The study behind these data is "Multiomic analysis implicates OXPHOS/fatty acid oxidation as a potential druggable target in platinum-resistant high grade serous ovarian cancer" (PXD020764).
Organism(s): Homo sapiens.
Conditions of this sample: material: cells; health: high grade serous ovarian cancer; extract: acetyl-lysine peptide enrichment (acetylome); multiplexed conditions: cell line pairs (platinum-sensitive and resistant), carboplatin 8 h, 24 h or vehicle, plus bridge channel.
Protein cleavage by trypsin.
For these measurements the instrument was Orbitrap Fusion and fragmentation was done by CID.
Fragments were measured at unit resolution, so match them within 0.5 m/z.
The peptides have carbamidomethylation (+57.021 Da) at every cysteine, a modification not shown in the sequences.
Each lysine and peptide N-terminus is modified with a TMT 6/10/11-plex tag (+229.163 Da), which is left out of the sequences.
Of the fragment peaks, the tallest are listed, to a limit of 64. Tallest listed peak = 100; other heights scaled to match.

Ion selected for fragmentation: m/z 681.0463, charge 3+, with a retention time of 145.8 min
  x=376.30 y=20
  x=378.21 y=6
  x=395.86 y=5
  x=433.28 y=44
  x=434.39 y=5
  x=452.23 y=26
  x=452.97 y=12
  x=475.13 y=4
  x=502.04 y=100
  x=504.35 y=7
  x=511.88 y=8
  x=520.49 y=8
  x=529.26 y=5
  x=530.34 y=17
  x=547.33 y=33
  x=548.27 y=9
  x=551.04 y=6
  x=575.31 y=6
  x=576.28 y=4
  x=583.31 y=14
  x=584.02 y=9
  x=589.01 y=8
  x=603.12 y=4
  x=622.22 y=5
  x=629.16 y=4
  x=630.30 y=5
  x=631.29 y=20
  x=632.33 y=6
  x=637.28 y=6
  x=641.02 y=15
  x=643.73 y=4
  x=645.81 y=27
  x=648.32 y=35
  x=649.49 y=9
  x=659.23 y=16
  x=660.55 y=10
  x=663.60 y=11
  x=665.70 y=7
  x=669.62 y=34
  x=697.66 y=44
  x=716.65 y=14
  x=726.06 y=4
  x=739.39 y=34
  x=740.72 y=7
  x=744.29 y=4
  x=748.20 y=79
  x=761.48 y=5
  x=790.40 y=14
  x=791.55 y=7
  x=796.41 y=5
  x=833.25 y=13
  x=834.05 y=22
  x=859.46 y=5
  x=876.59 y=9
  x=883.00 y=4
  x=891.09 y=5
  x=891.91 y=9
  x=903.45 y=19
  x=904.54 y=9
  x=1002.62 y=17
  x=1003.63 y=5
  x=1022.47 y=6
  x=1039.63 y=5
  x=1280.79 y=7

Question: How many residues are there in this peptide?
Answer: A total of 15 residues.

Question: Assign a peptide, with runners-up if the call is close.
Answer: GAMGIMLVYDITNGK
Probability: 99%

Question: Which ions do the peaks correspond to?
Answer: 376.30 [y1]; 433.28 [y2]; 547.33 [y3]; 648.32 [y4]; 761.48 [y5]; 876.59 [y6]; 1039.63 [y7]; 520.49 [y7^2+]; 659.23 [b5]; 790.40 [b6]; 903.45 [b7]; 452.23 [b7^2+]; 1002.62 [b8]; 502.04 [b8^2+]; 583.31 [b9^2+]; 1280.79 [b10]; 641.02 [b10^2+]; 697.66 [b11^2+]; 530.34 [y3-NH3]; 630.30 [y4-H2O]; 859.46 [y6-NH3]; 631.29 [y4-NH3 or a5]; 739.39 [b12-H2O^2+ or y11-H2O^2+]; 748.20 [b12^2+ or y11^2+]; 434.39 [y2 iso1]; 548.27 [y3 iso1]; 649.49 [y4 iso1]; 791.55 [b6 iso1]; 904.54 [b7 iso1]; 1003.63 [b8 iso1]

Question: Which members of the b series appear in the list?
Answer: b5, b6, b7, b8, b9, b10 and b11.